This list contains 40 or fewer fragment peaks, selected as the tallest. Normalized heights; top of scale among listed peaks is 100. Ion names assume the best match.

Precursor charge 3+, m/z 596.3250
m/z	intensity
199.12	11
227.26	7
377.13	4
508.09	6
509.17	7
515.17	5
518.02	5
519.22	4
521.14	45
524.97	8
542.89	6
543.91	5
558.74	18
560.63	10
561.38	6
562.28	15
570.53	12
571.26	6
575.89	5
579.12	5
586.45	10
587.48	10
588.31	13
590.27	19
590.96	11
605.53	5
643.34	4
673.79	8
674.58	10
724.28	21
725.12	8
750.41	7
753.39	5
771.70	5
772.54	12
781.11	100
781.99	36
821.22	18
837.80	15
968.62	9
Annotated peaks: {"y_7": 753.39, "y_7²⁺": 377.13, "y_11²⁺": 605.53, "y_12²⁺ +H": 673.79, "y_13²⁺ +T": 724.28, "y_14²⁺ +L": 781.11, "y_14³⁺": 521.14, "y_15²⁺ +L": 837.80, "y_15³⁺": 558.74, "b_2 +IL": 227.26, "b_7": 772.54, "b_9²⁺ +FD": 518.02, "b_10²⁺ +H": 586.45, "b_15²⁺": 821.22, "a_2": 199.12}
What it could be:
1. ILLTHGHFDHIGGLEK 99%
Modified residues: none
Molecular formula: C82H127N23O22
Calculated mass: 1785.9526 Da
Bond coverage: 9 of 15
Order taken from the database: G6-H7, F8-D9, I11-E15

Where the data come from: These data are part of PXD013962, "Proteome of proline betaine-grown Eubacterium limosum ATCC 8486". The origin of the sample is Eubacterium limosum. Sample conditions: strain: ATCC 8486; material: cells; medium: defined medium with 50 mM proline betaine; treatment: growth substrate proline betaine. The peptides result from digestion with trypsin. Instrument of acquisition: Orbitrap Fusion. Fragments were measured at unit resolution, so match them within 0.5 m/z.